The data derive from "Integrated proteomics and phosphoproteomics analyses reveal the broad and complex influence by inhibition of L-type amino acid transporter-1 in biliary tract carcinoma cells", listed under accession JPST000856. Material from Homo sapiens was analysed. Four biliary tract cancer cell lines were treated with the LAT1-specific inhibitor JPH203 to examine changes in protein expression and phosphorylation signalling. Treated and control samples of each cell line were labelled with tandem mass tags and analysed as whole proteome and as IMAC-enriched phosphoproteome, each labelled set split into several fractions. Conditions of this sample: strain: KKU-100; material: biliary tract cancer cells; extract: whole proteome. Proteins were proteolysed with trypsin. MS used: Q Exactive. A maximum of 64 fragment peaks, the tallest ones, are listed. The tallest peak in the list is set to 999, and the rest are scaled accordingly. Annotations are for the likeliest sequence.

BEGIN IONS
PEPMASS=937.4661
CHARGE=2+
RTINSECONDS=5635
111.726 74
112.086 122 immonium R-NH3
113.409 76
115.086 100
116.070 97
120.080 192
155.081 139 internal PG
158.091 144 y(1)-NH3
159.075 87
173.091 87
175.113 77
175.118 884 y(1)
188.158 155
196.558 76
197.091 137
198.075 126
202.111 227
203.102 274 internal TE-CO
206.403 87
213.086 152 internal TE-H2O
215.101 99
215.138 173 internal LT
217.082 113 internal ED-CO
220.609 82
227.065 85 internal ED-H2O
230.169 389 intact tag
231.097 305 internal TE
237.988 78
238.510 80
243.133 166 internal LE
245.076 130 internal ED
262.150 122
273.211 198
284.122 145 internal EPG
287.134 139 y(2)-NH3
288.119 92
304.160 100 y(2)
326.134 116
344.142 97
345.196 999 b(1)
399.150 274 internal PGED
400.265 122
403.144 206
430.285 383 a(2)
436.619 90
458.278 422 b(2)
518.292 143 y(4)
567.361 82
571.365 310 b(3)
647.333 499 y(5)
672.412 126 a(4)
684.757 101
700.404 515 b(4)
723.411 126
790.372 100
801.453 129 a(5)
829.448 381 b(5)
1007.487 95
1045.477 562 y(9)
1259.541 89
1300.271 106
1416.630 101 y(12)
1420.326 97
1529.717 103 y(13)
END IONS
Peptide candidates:
1. [+229.1629]-DILEEPGEDELTER (confidence 99%)
Mods: a TMT 6/10/11-plex tag on the N-terminus; Theoretical neutral mass: 1872.9156 Da; Precursor mass error: +1.1 ppm; Backbone bonds with an ion: 9 of 13; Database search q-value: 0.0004; Protein match: Two pore channel protein 2 (TPCN2, Q8NHX9); Protein positions: 728-741; Neutral mass: 1872.918 Da